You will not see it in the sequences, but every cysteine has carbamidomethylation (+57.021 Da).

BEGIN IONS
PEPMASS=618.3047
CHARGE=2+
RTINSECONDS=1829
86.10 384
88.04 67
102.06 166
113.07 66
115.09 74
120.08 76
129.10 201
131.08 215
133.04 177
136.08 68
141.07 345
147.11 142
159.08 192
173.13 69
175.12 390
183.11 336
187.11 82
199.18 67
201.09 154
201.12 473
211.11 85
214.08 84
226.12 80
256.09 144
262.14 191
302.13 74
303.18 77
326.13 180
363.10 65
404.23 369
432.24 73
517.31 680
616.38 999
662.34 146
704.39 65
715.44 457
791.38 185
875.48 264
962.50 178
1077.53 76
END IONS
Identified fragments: 175.12 -> y1, 303.18 -> y2, 404.23 -> y3, 517.31 -> y4, 616.38 -> y5, 715.44 -> y6, 875.48 -> y7, 962.50 -> y8, 1077.53 -> y9, 159.08 -> b2, 141.07 -> b2-H2O, 256.09 -> b3-H2O, 131.08 -> a2, 363.10 -> int(DSC), 86.10 -> imm. L/I, 88.04 -> imm. D, 133.04 -> imm. C(cam)
Match: GTDSCVVLTQR
Match confidence: 0.99
Could also be: none found
PTMs: only the fixed ones; Theoretical neutral mass: 1234.5976 Da; Error: -2.2 ppm; Bond coverage: 9 of 10; Protein: Proteasome subunit alpha type (PANT1444_LOCUS21007, A0A7S0I597); Species: Phaeocystis antarctica; Order not fixed by the main ion series: G1-T2

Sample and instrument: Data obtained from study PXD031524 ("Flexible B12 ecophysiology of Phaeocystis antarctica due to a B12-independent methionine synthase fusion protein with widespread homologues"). Organism: Phaeocystis antarctica. The protease here was trypsin. Acquired on Q Exactive.